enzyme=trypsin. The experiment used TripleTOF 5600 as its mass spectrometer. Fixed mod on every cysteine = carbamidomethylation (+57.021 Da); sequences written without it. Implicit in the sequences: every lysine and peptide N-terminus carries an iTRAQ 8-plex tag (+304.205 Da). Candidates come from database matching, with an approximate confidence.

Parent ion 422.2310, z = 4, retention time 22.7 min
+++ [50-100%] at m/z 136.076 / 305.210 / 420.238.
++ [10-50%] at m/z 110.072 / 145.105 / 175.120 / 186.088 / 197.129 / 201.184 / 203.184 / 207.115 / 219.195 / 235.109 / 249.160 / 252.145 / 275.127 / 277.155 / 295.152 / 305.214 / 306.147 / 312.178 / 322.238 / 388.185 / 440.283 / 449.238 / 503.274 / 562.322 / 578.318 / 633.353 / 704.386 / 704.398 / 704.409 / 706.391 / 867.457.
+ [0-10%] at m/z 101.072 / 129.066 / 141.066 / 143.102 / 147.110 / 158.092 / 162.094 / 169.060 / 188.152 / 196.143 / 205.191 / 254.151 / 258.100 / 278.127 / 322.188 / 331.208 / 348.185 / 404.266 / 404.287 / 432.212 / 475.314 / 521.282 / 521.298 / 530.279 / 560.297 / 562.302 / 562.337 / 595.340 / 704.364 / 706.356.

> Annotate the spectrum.
imm Y: 136.076
b1: 420.238
y1: 175.120
y5: 633.353
y3: 449.238
imm H: 110.072
y2: 312.178
y7: 867.457
y4: 562.322
int(YA-CO): 207.115
b2-H2O: 503.274
int(YA): 235.109
int(LY-CO): 249.160
int(GQ): 186.088
y2-NH3: 295.152
int(HH): 275.127
int(LY): 277.155
y6: 704.398
whole tag: 305.214
int(YAA): 306.147
b3: 578.318
b3-H2O: 560.297
y3-NH3: 432.212
b4: 706.356
imm Q: 101.072
b2: 521.282
int(ALH): 322.188
y1-NH3: 158.092

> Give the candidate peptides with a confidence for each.
DTGQLYAALHHR, probability 0.99